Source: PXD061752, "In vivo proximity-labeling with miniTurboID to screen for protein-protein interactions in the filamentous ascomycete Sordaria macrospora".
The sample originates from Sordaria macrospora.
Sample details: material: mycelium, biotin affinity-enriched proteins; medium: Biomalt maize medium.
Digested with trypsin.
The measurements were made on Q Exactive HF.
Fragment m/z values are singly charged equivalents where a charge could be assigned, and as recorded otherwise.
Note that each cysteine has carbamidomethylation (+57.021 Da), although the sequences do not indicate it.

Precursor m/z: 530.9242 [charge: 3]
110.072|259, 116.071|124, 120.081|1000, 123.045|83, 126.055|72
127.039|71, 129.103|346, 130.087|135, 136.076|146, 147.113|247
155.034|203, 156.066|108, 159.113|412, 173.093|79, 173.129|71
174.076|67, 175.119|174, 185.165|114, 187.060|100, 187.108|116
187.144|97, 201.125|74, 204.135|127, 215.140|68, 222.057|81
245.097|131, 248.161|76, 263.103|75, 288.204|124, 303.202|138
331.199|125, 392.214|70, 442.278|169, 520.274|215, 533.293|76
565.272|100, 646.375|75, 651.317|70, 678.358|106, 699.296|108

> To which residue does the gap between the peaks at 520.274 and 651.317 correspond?
The match is methionine (M): gap 131.043, residue mass 131.040.

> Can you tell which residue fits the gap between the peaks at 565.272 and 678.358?
The difference is 113.086, which corresponds to leucine or isoleucine (L/I), residue mass 113.084.

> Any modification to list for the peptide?
No, none to report.

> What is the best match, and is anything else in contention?
* AENHLIFDMGAGSTK (almost certain)

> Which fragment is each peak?
110.072 → Imm-H
116.071 → y2-NH3++
120.081 → Imm-F
129.103 → y1-H2O
130.087 → y1-NH3
147.113 → y1
173.093 → a2
248.161 → y2
263.103 → int FD
392.214 → y4
520.274 → y6
565.272 → b5
651.317 → y7
678.358 → b6

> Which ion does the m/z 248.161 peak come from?
m/z 248.161 is identified as y2, representing the last 2 residues (TK), charge 1+.

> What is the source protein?
Uncharacterized protein (SMACR_08187, A0A8S8ZLK3), residues 240 to 254.